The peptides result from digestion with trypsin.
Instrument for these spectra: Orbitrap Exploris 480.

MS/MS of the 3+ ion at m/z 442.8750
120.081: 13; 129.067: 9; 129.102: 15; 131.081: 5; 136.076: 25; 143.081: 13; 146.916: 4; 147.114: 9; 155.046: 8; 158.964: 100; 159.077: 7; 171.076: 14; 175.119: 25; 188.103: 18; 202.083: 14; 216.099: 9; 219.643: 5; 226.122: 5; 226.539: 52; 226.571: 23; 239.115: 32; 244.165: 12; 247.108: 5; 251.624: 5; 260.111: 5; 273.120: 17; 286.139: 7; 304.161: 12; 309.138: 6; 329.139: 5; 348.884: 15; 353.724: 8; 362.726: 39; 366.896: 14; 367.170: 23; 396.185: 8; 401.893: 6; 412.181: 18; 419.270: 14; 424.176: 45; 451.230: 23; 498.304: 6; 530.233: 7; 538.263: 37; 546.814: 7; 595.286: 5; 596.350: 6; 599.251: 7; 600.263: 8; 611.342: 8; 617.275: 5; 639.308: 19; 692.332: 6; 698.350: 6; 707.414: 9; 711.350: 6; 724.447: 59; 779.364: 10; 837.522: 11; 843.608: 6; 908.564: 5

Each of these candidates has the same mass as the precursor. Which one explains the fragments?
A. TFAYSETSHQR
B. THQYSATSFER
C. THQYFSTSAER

The answer is B. Match counts for b and y ions: 1 for A, 11 for B and 6 for C.

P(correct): 0.99
Peak annotations: y4 538.263, b2 239.115, y1 175.119, Y immonium 136.076, b3 367.170, y3 451.230, y5 639.308, F immonium 120.081, y2 304.161, y7-H2O 779.364, b5-H2O 599.251, b4 530.233, y6-H2O 692.332, b5^2 309.138, b5 617.275, y3^2 226.122